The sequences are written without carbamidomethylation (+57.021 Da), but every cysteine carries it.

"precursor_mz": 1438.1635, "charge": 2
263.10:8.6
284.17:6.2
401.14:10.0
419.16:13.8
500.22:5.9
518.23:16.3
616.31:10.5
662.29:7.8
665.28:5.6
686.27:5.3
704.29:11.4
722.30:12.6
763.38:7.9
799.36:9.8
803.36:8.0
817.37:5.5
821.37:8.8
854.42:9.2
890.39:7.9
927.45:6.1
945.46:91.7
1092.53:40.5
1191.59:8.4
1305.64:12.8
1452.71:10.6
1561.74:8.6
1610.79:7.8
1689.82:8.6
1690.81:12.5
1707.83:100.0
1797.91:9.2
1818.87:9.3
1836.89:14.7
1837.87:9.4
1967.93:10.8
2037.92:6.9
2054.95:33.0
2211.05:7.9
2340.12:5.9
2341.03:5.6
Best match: DFSSVEGVSMEPGTFNVFPCYQLHK, secure
Mods: only the fixed ones; Chemical formula: C129H187N31O40S2; Calculated mass: 2874.2993 Da; Precursor error: +4.6 ppm; Bond coverage: 14 of 24; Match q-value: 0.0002; Source protein: Collagen alpha-1(XIV) chain (COL14A1, Q05707); Residues: 1242-1266; Species: Homo sapiens; Neutral mass: 2874.312 Da
Fragment ions:
263.10: b2
284.17: y2
419.16: b4-H2O
518.23: b5-H2O
616.31: int(PGTFNV)
665.28: b6
704.29: b7-H2O
722.30: b7
799.36: int(PCYQLH)
803.36: b8-H2O
821.37: b8
854.42: y14^2
890.39: b9-H2O
945.46: y7
1092.53: y8
1191.59: y9
1305.64: y10
1452.71: y11
1610.79: y13
1689.82: y14-H2O
1690.81: y14-NH3
1707.83: y14
1818.87: y15-H2O
1836.89: y15
1967.93: y16
2037.92: y17-NH3
2054.95: y17
2211.05: y19

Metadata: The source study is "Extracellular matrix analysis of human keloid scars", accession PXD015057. Biological source: Homo sapiens. Sample details: material: dermis (de-epithelialized skin); extract: 0.5 M sodium chloride (loosely bound ECM fraction). Protein digestion was performed with trypsin. Acquisition instrument: Q Exactive.